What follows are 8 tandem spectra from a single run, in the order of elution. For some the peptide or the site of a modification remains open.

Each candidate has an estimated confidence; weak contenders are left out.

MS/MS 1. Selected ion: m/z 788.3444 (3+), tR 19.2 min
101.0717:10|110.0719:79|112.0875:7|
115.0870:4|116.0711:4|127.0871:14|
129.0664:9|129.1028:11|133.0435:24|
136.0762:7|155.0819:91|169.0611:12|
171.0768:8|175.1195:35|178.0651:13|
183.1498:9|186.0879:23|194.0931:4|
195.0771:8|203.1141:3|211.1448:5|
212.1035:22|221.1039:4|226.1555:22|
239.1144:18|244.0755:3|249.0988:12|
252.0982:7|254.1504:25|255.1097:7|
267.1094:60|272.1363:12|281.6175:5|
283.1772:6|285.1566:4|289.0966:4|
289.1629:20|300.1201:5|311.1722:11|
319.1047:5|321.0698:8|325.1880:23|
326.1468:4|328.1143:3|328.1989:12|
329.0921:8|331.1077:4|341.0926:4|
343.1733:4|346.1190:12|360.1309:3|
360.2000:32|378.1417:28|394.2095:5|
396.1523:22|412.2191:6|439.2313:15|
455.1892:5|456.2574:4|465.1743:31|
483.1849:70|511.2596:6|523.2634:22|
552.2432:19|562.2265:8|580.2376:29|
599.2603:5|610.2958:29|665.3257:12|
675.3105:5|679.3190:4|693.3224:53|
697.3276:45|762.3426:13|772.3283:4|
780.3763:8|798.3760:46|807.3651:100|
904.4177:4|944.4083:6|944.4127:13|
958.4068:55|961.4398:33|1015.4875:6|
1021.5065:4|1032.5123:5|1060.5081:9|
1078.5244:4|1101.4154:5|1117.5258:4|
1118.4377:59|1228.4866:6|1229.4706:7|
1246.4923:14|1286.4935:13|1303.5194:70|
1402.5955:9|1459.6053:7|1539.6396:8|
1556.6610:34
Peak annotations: 175.1195 (y1 +R); 289.1629 (y2 +N); 360.2000 (y3 +A); 523.2634 (y4 +Y); 610.2958 (y5 +S); 697.3276 (y6 +S); 798.3760 (y7 +T); 958.4068 (y8 +C(cam)); 1118.4377 (y9 +C(cam)); 1246.4923 (y10 +Q); 1303.5194 (y11 +G); 1402.5955 (y12 +V); 1459.6053 (y13 +G); 1556.6610 (y14 +P); 267.1094 (b2 +HE); 396.1523 (b3 +E); 483.1849 (b4 +S); 580.2376 (b5 +P); 693.3224 (b6 +I); 807.3651 (b7 +N); 904.4177 (b8 +P); 961.4398 (b9 +G); 1060.5081 (b10 +V); 1117.5258 (b11 +G); 272.1363 (y2-NH3); 343.1733 (y3-NH3); 679.3190 (y6-H2O); 1101.4154 (y9-NH3); 1228.4866 (y10-H2O); 1229.4706 (y10-NH3); 1286.4935 (y11-NH3); 1539.6396 (y14-NH3); 249.0988 (b2-H2O); 378.1417 (b3-H2O); 465.1743 (b4-H2O); 562.2265 (b5-H2O); 281.6175 (b5-H2O++); 675.3105 (b6-H2O); 944.4127 (b9-NH3); 239.1144 (a2); 455.1892 (a4); 552.2432 (a5); 665.3257 (a6); 1032.5123 (a10); 127.0871 (int PG-CO); 155.0819 (int PG); 183.1498 (int PI-CO); 186.0879 (int GQ); 211.1448 (int PI); 212.1035 (int NP); 254.1504 (int PGV); 285.1566 (int VGQ); 289.0966 (int QC(cam)); 311.1722 (int PGVG); 321.0698 (int C(cam)C(cam)); 325.1880 (int PIN); 346.1190 (int GQC(cam)); 412.2191 (int SPIN); 439.2313 (int PGVGQ); 599.2603 (int PGVGQC(cam)); 101.0717 (imm. Q); 110.0719 (imm. H); 112.0875 (imm. R-NH3); 133.0435 (imm. C(cam)); 136.0762 (imm. Y)
ID: HEESPINPGVGQC(cam)C(cam)TSSYANR (almost certain, 99%)
PTMs: carbamidomethylation on C13 and carbamidomethylation on C14
Mass error: +2.0 ppm
Explained intensity: 86%
Order not shown by the fragments: H1-E2

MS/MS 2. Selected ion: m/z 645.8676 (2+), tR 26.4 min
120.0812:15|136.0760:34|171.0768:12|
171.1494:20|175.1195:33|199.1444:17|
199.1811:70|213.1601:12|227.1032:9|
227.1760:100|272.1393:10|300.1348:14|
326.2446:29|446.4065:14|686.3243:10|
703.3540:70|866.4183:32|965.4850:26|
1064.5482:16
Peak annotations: 175.1195 (y1 +R); 965.4850 (y7); 1064.5482 (y8 +V); 227.1760 (b2 +LI); 326.2446 (b3 +V); 199.1811 (a2); 213.1601 (int IV)
ID: LIVHQRMHTR (highly likely, 90%)
PTMs: none
Mass error: +5.2 ppm
Explained intensity: 53%
Order not shown by the fragments: H4-T9

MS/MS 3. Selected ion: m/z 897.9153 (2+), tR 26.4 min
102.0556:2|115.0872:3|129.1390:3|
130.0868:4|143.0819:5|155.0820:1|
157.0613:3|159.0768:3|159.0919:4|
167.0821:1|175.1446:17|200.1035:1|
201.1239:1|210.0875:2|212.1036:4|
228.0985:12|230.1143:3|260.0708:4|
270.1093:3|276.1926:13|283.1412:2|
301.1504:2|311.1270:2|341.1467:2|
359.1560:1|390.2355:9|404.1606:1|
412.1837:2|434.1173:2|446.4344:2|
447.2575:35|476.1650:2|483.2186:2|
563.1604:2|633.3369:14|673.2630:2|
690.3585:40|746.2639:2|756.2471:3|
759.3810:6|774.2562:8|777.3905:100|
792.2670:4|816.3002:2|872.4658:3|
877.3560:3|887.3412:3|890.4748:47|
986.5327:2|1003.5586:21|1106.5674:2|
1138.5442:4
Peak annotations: no assignments
ID: unknown

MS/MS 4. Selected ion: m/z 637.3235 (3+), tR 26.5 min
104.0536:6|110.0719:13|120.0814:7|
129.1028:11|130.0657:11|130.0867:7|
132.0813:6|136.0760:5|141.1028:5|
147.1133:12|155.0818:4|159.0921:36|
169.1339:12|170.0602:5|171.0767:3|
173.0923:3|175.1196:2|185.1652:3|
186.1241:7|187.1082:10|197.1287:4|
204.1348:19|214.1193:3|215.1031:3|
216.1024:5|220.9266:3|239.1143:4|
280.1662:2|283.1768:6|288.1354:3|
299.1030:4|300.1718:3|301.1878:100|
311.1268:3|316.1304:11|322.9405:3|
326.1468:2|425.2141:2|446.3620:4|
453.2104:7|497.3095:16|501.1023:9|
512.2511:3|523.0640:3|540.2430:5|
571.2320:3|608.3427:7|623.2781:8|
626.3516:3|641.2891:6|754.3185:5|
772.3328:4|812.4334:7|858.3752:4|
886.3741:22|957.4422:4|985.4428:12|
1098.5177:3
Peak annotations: 147.1133 (y1 +K); 204.1348 (y2 +G); 301.1878 (y3 +P); 497.3095 (y5 +PV); 626.3516 (y6 +E); 812.4334 (y7 +W); 215.1031 (b2 +DV); 453.2104 (b4 +TH); 540.2430 (b5 +S); 641.2891 (b6 +T); 772.3328 (b7 +M); 886.3741 (b8 +N); 985.4428 (b9 +V); 1098.5177 (b10 +L); 129.1028 (y1-H2O); 130.0867 (y1-NH3); 186.1241 (y2-H2O); 283.1768 (y3-H2O); 608.3427 (y6-H2O); 623.2781 (b6-H2O); 754.3185 (b7-H2O); 187.1082 (a2); 425.2141 (a4); 512.2511 (a5); 858.3752 (a8); 957.4422 (a9); 155.0818 (int PG); 169.1339 (int PV-CO); 197.1287 (int PV); 214.1193 (int NV); 239.1143 (int TH); 288.1354 (int WE-CO); 300.1718 (int LW); 316.1304 (int WE); 326.1468 (int THS); 104.0536 (imm. M); 110.0719 (imm. H); 159.0921 (imm. W)
ID: DVTHSTMNVLWEPVPGK (almost certain, 99%)
PTMs: none
Mass error: +4.3 ppm
Explained intensity: 82%
Order not shown by the fragments: D1-V2, T3-H4, P13-V14

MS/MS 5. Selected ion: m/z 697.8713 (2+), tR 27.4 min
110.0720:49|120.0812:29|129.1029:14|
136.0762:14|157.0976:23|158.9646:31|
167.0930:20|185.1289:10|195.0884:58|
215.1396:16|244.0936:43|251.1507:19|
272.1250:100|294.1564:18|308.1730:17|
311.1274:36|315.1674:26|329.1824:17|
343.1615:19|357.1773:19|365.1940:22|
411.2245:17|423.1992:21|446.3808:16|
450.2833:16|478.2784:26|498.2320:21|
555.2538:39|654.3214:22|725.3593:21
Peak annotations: no assignments
ID: unassigned

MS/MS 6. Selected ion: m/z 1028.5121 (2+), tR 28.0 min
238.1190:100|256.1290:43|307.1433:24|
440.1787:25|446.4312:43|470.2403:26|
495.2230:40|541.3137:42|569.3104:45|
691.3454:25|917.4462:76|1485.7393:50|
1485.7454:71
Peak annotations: 307.1433 (y2 +C(cam)K); 495.2230 (y4 +TS); 691.3454 (y6 +PV); 917.4462 (y8 +PE); 1485.7393 (y13); 440.1787 (b5-H2O); 238.1190 (int SPA-H2O); 256.1290 (int SPA); 470.2403 (int PPFQ); 569.3104 (int PPFQV)
ID: DSPASIPPFQVPEPVTSC(cam)K (highly likely, 90%)
PTMs: carbamidomethylation on C18
Mass error: +5.5 ppm
Explained intensity: 74%
Order not shown by the fragments: D1-I6, P7-V11, P12-E13, P14-V15, T16-S17, C18-K19

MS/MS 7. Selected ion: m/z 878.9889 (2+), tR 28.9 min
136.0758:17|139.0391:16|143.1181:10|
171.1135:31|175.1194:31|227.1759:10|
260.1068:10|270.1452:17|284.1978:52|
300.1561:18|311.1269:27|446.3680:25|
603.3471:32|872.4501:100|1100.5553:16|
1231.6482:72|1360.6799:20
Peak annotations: 175.1194 (y1 +R); 1231.6482 (y11); 1360.6799 (y12 +E); 171.1135 (b2 +GL); 284.1978 (b3 +L); 143.1181 (a2); 227.1759 (int LL); 136.0758 (imm. Y)
ID: GLLIEPAANNYLLAER (highly likely, 90%)
PTMs: none
Mass error: +6.4 ppm
Explained intensity: 48%
Order not shown by the fragments: G1-L2, P6-E15

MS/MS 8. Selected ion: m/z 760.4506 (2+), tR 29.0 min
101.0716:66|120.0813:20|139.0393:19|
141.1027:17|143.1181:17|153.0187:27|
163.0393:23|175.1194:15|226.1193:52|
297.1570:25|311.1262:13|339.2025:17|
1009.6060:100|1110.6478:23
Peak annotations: 175.1194 (y1 +R); 1009.6060 (y9); 1110.6478 (y10 +T); 297.1570 (b3 +APQ); 141.1027 (a2); 226.1193 (int PQ); 339.2025 (int PQL); 101.0716 (imm. Q)
ID: APQLTPPELIALTR (highly likely, 90%)
PTMs: none
Mass error: +6.4 ppm
Explained intensity: 73%
Order not shown by the fragments: A1-Q3, P6-T13

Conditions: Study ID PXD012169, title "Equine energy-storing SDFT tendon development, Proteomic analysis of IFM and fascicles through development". The material is from Equus caballus. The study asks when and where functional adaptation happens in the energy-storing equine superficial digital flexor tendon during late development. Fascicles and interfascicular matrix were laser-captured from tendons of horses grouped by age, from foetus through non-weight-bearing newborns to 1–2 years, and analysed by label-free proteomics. The sample: material: superficial digital flexor tendon interfascicular matrix; time: foetus (6-9 months gestation). Digested with trypsin. Data were collected on Q Exactive.